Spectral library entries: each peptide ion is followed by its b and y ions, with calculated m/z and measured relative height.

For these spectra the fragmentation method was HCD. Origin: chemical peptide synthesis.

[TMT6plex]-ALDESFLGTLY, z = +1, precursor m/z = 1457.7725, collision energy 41
182.081	2	y1
301.207	53	b1
414.291	23	b2
529.318	100	b3
658.361	54	b4
745.393	43	b5
892.461	13	b6
1005.545	3	b7
1062.567	4	b8

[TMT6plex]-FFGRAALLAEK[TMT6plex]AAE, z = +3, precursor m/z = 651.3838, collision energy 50
148.060	21	y1
219.098	9	y2
369.218	32	b4++
377.239	100	b1
404.737	6	b5++
440.256	19	b6++
496.798	18	b7++
524.307	68	b2
553.340	23	b8++
581.328	49	b3
588.858	13	b9++
647.393	28	y4
653.379	12	b10++
737.430	11	b4
776.435	14	y5
808.467	9	b5
847.472	17	y6
960.556	7	y7
992.588	10	b7
1105.672	6	b8
1305.752	11	b10

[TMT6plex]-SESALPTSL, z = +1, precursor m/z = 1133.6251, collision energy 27
317.202	1	b1
417.234	5	y4
446.245	5	b2
530.318	2	y5
533.277	5	b3
604.314	28	b4
717.398	100	b5
814.451	2	b6
915.498	5	b7
1002.531	5	b8